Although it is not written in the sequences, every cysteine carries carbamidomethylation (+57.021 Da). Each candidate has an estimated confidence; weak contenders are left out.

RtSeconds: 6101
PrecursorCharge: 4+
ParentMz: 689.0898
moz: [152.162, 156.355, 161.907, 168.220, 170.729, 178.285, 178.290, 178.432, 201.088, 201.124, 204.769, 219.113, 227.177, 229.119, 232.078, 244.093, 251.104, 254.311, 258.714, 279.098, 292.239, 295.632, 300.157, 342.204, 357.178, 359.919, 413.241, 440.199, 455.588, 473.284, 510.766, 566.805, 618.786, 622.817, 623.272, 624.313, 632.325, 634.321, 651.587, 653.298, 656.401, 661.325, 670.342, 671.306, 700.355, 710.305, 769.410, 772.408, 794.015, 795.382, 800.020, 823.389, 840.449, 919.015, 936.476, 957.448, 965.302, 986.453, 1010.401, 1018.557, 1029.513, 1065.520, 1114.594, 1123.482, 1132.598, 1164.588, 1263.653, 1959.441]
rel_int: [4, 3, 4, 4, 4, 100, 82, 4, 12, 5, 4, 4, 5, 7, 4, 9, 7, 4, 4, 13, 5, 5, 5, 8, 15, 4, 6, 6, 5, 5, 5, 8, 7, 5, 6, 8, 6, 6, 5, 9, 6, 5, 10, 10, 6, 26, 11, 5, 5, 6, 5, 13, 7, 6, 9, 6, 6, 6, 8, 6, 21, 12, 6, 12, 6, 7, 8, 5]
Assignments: 710.305 -> y6 | 357.178 -> b3 | 823.389 -> y7 | 1065.520 -> y9 | 769.410 -> b7 | 670.342 -> b6 | 936.476 -> y8 | 244.093 -> b2 | 342.204 -> internal-VEL | 1263.653 -> y11 | 1164.588 -> y10 | 840.449 -> b8 | 957.448 -> y17^2+ | 632.325 -> y11^2+ | 413.241 -> internal-IEAV | 623.272 -> y5 | 300.157 -> internal-EAV
Rank 1: DQIIEAVAAM(+15.99)SVMDVVELISAM(+15.99)EEK
Confidence: good, 90%
Could also be: DQIIEAVAAMSVM(+15.99)DVVELISAM(+15.99)EEK - speculative, 10%
Chemical formula: C116H197N27O43S3
Precursor mass error: +2.9 ppm
Explained intensity: 25%
Bond coverage: 12 of 24
Protein: Large ribosomal subunit protein bL12 (rplL, P0A7K4)
Protein positions: 6-30
Protein's organism: Escherichia coli

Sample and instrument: Organism(s): Escherichia coli. Experimental condition: fraction: peptide SEC fraction 6. Proteolytic enzyme: trypsin. Acquisition: HCD on Orbitrap Fusion Lumos.